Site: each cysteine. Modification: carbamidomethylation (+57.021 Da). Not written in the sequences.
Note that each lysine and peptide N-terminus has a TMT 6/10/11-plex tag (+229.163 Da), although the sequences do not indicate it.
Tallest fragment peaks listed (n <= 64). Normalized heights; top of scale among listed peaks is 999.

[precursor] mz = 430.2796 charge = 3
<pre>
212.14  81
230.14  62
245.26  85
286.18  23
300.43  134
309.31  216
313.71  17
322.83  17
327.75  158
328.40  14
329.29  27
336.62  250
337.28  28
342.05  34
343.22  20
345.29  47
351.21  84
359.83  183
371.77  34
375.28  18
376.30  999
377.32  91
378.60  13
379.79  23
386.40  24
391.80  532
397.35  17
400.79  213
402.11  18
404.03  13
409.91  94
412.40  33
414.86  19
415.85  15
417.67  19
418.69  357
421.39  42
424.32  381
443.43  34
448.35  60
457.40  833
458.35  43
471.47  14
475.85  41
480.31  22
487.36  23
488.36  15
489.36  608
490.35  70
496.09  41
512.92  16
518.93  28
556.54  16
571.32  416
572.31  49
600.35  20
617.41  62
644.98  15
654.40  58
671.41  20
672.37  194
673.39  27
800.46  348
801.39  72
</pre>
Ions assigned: y1 (376.30), y2 (489.36), y2^2 (245.26), y3 (617.41), y3^2 (309.31), y4^2 (359.83), b1 (345.29), b3 (571.32), b4 (672.37), b4^2 (336.62), b5 (800.46), b5^2 (400.79), b6^2 (457.40), y3-NH3 (600.35), b4-H2O (654.40), b4-H2O^2 (327.75), b5-H2O^2 (391.80), y4-NH3^2 or y4-H2O^2 (351.21), prec-H2O^3 (424.32), y1 M+1 (377.32), y2 M+1 (490.35), b3 M+1 (572.31), b4 M+1 (673.39), b5 M+1 (801.39)
Leading candidate: DILTQLK
Conf.: very strong
Other candidates: none
Chemical formula: C53[13C]8H107N11[15N]2O16 | Monoisotopic mass: 1287.8168 Da | Mass error: +0.1 ppm | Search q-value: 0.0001 | From protein: RecQ-like DNA helicase BLM (BLM, P54132) | Residues: 840-846 | Neutral mass: 1287.817 Da | Residues the ladder does not order: none

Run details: This sample is of Homo sapiens origin. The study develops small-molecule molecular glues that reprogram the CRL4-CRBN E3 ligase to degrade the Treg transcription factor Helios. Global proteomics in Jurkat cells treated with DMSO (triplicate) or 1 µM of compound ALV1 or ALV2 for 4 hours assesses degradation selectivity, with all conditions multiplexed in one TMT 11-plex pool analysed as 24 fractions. Conditions of this sample: run type: fraction series; strain: Jurkat; material: cells; health: T-cell acute lymphoblastic leukemia cell line; time: 4 hours; tmt channels: vehicle (DMSO) x3, ALV1 1 µM, ALV2 1 µM; fraction: 6. Digestion protease: trypsin. The spectra come from Orbitrap Fusion Lumos, and fragmentation was by CID. Low-resolution MS/MS; allow 0.5 m/z on fragment masses.